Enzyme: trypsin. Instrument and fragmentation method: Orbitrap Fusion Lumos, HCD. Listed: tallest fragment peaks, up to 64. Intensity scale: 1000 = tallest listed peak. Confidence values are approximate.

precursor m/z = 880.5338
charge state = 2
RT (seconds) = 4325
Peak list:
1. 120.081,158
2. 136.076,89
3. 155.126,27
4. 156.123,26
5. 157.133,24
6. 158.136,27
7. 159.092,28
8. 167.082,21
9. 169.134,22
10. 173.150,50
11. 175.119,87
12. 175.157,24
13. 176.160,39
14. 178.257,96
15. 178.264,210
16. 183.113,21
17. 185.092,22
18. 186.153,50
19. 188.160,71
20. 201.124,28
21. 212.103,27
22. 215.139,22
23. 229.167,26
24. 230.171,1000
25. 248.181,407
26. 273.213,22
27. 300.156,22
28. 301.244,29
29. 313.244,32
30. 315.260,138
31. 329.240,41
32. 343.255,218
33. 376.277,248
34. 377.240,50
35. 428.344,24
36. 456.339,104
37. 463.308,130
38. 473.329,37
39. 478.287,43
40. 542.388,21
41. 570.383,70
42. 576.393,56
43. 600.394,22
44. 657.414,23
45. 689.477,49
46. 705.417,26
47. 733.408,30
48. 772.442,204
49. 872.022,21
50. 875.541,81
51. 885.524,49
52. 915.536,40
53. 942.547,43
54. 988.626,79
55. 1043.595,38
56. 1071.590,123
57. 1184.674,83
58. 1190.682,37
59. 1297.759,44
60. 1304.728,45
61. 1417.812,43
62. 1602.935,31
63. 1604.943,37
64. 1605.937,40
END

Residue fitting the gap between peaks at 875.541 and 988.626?
The separation is 113.085, consistent with leucine or isoleucine (L/I) at residue mass 113.084.

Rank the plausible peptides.
(tmt)-LLNSDLGELISK(tmt)
ID confidence: firm
Not ruled out: none

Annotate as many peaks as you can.
376.277 (y1), 463.308 (y2), 576.393 (y3), 689.477 (y4), 875.541 (y6), 988.626 (y7), 1190.682 (y9), 1304.728 (y10), 1417.812 (y11), 343.255 (b1), 456.339 (b2), 570.383 (b3), 657.414 (b4), 772.442 (b5), 885.524 (b6), 942.547 (b7), 1071.590 (b8), 1184.674 (b9), 1297.759 (b10), 315.260 (a1), 428.344 (a2), 542.388 (a3), 1043.595 (a8), 872.022 (p-NH3++), 300.156 (int(LGE)), 230.171 (cleaved tag)

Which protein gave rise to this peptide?
Focal adhesion kinase 1 (Ptk2, A0A9J7K5K0), residues 1036 to 1047 (not unique: other genes encoding it, 2).

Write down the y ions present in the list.
y1, y2, y3, y4, y6, y7, y9, y10 and y11.

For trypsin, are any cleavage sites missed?
Zero.

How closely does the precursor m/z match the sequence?
The mass error is +1.9 ppm, as the calculated m/z is 880.5321.